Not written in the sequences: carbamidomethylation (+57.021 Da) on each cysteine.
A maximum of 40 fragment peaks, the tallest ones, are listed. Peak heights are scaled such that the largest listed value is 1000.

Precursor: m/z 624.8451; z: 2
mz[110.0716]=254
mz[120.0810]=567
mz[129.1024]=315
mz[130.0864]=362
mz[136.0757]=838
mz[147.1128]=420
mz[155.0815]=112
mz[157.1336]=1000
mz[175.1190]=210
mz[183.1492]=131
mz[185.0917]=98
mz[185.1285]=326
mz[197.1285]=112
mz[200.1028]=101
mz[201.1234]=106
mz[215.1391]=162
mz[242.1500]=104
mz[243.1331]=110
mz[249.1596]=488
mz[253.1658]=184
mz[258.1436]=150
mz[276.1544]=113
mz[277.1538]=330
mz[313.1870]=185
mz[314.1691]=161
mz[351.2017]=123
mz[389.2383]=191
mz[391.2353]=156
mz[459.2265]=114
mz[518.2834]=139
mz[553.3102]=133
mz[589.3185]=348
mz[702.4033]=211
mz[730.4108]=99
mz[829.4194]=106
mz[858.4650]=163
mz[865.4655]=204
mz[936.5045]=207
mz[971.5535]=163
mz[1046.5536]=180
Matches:
- AIQAYLAELEK (99%)
Matched intensity: 70%; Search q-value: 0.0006; Measured neutral mass: 1247.676 Da; Residues whose order the peaks leave open: A1-I2
Identified fragments:
mz,ion
147.1128,y1
276.1544,y2
389.2383,y3
518.2834,y4
589.3185,y5
702.4033,y6
865.4655,y7
936.5045,y8
185.1285,b2
313.1870,b3
129.1024,y1-18
130.0864,y1-17
258.1436,y2-18
1046.5536,y9-18
157.1336,a2
200.1028,internal QA
215.1391,internal EL-28
242.1500,internal IQ
243.1331,internal EL
249.1596,internal YL-28
277.1538,internal YL
314.1691,internal LAE
136.0757,imm Y

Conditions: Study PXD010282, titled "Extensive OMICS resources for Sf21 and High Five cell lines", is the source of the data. Species listed for the study: Spodoptera frugiperda and Trichoplusia ni. Experimental condition: strain: Sf21; material: cells; extract: tryptic peptides, high pH reversed-phase prefractionated; method: MaxQuant Andromeda peak list, HCD FTMS. Digestion of the proteins employed trypsin. Processing: isotope clusters collapsed and converted to charge 1; other peaks left as measured.